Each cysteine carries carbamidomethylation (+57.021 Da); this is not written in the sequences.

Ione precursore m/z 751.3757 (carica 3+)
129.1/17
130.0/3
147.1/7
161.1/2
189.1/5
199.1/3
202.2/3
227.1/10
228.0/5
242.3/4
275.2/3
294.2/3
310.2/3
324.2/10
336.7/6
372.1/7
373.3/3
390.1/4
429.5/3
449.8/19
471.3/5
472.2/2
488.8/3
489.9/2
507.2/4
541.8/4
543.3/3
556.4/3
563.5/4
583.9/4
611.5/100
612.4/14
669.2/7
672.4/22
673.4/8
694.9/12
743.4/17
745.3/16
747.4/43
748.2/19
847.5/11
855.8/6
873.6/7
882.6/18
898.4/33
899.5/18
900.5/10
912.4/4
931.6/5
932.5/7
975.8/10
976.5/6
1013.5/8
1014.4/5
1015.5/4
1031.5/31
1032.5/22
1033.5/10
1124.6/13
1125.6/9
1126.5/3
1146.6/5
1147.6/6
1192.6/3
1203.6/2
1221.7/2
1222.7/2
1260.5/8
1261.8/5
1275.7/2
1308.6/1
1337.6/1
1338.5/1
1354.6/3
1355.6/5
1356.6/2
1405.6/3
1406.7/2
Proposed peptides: {"TSNSVEKTPSPPEPEPAGTAQK": "confident"}
Modifications: none
Formula: C95H154N26O37
Precursor error: +3.7 ppm
Intensity explained: 53%
Backbone bonds with an ion: 12 of 21
Protein: Breast carcinoma-amplified sequence 1 homolog (Bcas1, Q80YN3)
Residues: 516-537
Stretches of unproven order: T1-S2, E6-T8, P12-E13, P14-E15, P16-A20
Ions assigned: y12++ at 611.5, y9 at 898.4, b10 at 1031.5, y7 at 672.4, y9++ at 449.8, y9 isotope at 899.5, y17++ at 882.6, y1-H2O at 129.1, y11 at 1124.6, b8 at 847.5, y19++ at 975.8, y11 isotope at 1125.6, b10-H2O at 1013.5, y7 isotope at 673.4, y1 at 147.1, b4-H2O at 372.1, y7++ at 336.7, b5-H2O at 471.3, b2 at 189.1, b4 at 390.1, b13 at 1354.6, y2 at 275.2, y14 at 1405.6, a2 at 161.1, y12 at 1221.7, y14 isotope at 1406.7, y12 isotope at 1222.7, y12-H2O at 1203.6, y13 at 1308.6

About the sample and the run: Sample: Mus musculus. Sample details: strain: Swiss; material: brain synaptic membrane fraction; time: postnatal day 15; extract: immunoprecipitation, on-bead tryptic digest. Proteins were cut into peptides with trypsin. Spectra from Orbitrap Fusion Lumos, fragmentation method HCD. MS2 resolution: low (0.5 m/z tolerance).